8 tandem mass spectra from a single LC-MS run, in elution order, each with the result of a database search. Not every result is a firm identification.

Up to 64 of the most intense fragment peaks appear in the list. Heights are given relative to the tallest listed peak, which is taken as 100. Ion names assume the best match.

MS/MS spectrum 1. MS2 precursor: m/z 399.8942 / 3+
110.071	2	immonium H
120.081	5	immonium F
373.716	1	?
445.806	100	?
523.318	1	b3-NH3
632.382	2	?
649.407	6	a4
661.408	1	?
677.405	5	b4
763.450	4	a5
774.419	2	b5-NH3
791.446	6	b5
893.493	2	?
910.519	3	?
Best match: (tmt)-RPGHNFQL - fairly high, 90%
Precursor error: -0.8 ppm
Source protein: LHFPL tetraspan subfamily member 3 protein (MGAL_10B022061, A0A8B6F9S5)
Location: 120-127
Protein's organism: Mytilus galloprovincialis
Observed mass: 1196.661 Da
Residues whose order the peaks leave open: R1-H4, F6-L8

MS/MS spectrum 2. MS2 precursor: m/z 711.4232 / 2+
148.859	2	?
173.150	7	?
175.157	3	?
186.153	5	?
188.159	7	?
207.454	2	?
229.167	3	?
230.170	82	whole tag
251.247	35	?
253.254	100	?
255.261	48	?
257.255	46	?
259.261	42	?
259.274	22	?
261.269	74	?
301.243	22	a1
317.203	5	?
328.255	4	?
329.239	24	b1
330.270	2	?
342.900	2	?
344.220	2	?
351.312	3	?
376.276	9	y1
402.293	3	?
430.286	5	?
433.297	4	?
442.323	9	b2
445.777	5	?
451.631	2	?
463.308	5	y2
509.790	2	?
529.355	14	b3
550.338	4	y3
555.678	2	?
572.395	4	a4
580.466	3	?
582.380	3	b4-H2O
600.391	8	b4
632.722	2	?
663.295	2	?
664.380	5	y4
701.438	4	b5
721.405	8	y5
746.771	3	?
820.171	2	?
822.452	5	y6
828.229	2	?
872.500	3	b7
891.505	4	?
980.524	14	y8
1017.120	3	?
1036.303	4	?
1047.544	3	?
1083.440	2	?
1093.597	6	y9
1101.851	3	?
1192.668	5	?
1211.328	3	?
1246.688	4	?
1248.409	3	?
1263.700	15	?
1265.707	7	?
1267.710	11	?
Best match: (tmt)-VLSATGNSSK(tmt) - high, 99%
Precursor error: +1.9 ppm
Source protein: THO complex subunit 6 (MGAL_10B031914, A0A8B6E0K7)
Location: 312-321
Protein's organism: Mytilus galloprovincialis
Observed mass: 1420.832 Da
Residues whose order the peaks leave open: none

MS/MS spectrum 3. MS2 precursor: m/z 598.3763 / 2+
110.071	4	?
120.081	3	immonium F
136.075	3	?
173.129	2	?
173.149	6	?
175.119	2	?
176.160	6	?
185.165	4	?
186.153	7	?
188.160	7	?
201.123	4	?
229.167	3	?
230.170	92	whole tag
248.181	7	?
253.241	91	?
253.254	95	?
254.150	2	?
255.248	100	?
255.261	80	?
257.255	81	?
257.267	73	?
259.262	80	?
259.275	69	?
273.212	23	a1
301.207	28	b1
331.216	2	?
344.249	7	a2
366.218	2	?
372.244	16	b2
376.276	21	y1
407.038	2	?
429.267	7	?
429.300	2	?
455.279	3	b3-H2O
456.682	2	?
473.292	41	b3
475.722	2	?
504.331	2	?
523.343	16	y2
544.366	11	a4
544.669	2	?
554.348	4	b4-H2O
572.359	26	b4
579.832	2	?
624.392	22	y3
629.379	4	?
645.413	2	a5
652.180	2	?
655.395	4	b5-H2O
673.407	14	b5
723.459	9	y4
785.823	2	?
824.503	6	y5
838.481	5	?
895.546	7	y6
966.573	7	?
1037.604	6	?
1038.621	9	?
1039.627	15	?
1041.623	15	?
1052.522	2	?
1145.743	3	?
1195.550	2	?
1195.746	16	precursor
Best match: (tmt)-AATVTFK(tmt) - high, 99%
Precursor error: +0.2 ppm
Source protein: CD109 antigen (MGAL_10B063223, A0A8B6BTN2)
Location: 779-785
Protein's organism: Mytilus galloprovincialis
Observed mass: 1194.738 Da
Residues whose order the peaks leave open: none

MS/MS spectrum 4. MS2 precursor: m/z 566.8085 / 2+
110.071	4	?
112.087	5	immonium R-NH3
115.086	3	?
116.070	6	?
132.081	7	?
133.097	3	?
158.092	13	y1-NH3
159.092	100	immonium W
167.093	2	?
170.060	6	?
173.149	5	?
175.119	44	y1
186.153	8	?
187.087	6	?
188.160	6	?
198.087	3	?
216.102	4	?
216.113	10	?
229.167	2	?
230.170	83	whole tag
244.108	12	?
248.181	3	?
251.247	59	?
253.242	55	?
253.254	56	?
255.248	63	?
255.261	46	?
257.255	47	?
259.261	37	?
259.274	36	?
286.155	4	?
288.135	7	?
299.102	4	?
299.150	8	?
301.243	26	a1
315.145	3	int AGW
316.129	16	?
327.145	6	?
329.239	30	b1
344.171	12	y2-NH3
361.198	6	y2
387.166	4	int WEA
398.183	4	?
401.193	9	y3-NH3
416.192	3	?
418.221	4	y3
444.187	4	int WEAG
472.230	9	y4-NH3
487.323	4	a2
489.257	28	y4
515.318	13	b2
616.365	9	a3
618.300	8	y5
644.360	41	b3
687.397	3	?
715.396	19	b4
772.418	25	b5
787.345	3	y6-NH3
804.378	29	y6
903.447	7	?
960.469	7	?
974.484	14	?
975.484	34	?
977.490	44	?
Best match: (tmt)-VWEAGWR - high, 99%
Precursor error: -0.3 ppm
Source protein: Adiponectin receptor (MGAL_10B065450, A0A8B6ELA2)
Location: 106-112
Protein's organism: Mytilus galloprovincialis
Observed mass: 1131.602 Da
Residues whose order the peaks leave open: none

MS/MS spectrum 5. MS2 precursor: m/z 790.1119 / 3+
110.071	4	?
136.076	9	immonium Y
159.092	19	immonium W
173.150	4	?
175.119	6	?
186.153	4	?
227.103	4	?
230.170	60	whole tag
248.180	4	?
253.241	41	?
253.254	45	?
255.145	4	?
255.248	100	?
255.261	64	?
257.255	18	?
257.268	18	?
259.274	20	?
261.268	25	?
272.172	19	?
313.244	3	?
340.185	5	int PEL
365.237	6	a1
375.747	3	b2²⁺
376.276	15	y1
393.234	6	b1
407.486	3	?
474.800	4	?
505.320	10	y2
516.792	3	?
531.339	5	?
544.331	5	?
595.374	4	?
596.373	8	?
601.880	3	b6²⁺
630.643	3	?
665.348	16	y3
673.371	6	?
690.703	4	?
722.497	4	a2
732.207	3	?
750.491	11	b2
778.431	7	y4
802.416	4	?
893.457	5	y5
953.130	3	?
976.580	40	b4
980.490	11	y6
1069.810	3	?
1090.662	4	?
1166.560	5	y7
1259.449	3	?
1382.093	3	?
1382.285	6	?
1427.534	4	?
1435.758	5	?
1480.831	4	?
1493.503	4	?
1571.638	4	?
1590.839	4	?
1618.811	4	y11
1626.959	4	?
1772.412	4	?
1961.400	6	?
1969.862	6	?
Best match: (tmt)-YK(tmt)PELLWSDLC(cam)EK(tmt) - high, 99%
Precursor error: +0.9 ppm
Source protein: alpha-L-fucosidase (MGAL_10B042916, A0A8B6HMM4)
Location: 206-218
Protein's organism: Mytilus galloprovincialis
Observed mass: 2367.314 Da
Residues whose order the peaks leave open: P3-E4

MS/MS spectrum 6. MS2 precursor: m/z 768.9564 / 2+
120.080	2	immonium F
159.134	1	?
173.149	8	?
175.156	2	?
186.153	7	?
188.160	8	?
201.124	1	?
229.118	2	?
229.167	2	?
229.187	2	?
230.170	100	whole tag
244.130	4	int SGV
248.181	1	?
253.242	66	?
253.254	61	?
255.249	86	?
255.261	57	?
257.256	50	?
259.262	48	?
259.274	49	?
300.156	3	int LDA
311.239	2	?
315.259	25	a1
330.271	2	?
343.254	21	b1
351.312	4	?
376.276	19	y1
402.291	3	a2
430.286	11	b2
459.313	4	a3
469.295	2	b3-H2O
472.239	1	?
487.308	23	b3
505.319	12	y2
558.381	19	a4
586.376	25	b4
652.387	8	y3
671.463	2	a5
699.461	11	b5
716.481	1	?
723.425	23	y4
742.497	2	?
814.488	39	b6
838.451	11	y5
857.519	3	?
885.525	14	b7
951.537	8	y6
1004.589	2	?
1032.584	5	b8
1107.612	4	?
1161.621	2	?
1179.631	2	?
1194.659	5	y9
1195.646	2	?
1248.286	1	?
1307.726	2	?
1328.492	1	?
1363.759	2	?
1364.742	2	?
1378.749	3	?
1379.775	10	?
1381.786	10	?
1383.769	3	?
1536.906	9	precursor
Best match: (tmt)-LSGVLDAFEK(tmt) - high, 99%
Precursor error: +1.1 ppm
Source protein: Oligomycin sensitivity conferral protein (MGAL_10B052237, A0A8B6F8A8)
Location: 117-126
Protein's organism: Mytilus galloprovincialis
Observed mass: 1535.898 Da
Residues whose order the peaks leave open: none

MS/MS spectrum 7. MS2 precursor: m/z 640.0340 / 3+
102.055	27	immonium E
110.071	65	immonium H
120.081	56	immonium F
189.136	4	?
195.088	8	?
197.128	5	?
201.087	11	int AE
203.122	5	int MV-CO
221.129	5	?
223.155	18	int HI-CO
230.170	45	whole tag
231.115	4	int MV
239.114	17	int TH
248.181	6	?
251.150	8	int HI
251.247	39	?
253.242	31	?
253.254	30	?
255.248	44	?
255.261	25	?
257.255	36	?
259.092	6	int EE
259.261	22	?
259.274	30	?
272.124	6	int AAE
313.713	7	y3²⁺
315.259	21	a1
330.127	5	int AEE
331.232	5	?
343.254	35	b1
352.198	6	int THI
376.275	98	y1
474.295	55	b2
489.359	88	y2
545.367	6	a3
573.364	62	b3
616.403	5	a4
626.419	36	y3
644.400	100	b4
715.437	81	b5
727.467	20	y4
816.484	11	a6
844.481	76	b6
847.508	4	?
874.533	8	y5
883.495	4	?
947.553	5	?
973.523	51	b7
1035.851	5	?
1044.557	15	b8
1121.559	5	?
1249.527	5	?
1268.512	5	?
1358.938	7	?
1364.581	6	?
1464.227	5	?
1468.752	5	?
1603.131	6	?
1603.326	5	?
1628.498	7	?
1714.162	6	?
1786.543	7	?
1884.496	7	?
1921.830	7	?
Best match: (tmt)-LMVAAEEAFTHIK(tmt) - high, 99%
Precursor error: +0.1 ppm
Source protein: Vang-like protein (MGAL_10B017158, A0A8B6HGK5)
Location: 377-389
Protein's organism: Mytilus galloprovincialis
Observed mass: 1917.080 Da
Residues whose order the peaks leave open: none

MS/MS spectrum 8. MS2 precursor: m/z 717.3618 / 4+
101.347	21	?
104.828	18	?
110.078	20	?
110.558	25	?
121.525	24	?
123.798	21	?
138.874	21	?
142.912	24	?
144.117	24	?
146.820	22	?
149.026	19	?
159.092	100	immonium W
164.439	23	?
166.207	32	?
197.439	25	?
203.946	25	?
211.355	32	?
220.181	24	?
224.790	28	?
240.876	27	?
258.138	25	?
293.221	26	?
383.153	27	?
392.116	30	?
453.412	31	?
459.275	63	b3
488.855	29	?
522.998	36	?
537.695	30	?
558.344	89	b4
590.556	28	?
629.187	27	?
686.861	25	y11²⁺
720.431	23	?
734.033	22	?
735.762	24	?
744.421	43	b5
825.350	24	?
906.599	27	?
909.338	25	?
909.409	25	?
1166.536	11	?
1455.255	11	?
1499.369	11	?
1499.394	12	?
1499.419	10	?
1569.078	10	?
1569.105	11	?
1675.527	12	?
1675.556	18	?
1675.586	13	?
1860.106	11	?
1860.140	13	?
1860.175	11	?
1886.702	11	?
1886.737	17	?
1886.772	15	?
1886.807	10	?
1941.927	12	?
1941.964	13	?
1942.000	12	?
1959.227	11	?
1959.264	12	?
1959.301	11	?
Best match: (tmt)-AGTVWVNC(cam)YDVFDAAAPFGGYK(tmt) - low, 60%; alternatively anything else - low, 40%
Observed mass: 2865.418 Da

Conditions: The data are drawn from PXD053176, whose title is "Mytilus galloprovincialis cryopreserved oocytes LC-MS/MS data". Taxon: Mytilus galloprovincialis. Sample details: material: oocytes; multiplexed conditions: seawater control, DMSO 1.5 M, ethylene glycol 1.5 M, each cryoprotectant with flash freezing or monitored slow freezing; fraction: 6. The digesting enzyme was trypsin. Measured on LTQ Orbitrap Elite.